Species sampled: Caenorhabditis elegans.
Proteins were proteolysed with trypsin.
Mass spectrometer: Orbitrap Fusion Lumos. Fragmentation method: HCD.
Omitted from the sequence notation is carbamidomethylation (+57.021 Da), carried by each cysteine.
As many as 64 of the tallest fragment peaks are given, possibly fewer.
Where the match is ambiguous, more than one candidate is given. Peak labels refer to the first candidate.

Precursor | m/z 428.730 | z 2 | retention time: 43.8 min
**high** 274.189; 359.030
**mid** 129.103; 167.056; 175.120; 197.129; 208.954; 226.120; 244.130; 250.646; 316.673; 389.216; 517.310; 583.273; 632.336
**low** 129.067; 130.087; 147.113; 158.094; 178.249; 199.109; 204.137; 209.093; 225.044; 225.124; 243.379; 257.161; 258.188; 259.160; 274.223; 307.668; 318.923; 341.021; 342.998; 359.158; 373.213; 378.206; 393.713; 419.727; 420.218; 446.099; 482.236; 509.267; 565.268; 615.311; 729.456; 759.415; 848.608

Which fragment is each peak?
mz,ion
175.120,y1 +R
274.189,y2 +V
389.216,y3 +D
517.310,y4 +K
259.160,y4^2
632.336,y5 +D
316.673,y5^2
373.213,y6^2 +I
225.124,b2 +[Gln->pyro-Glu]-QI
583.273,b5 +DKD
158.094,y1-17
257.161,y2-17
250.646,y4-17^2
615.311,y5-17
307.668,y5-18^2
565.268,b5-18
197.129,a2
419.727,precursor-18^2
420.218,precursor-17^2
244.130,internal DK
359.158,internal DKD

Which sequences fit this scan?
1. [Gln->pyro-Glu]-QIDKDVR	99%

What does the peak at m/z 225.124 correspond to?
Ion b2 is the peak at m/z 225.124: the first 2 residues (QI), charge 1+.

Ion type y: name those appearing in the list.
y1, y2, y3, y4, y5 and y6.

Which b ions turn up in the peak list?
b2 and b5.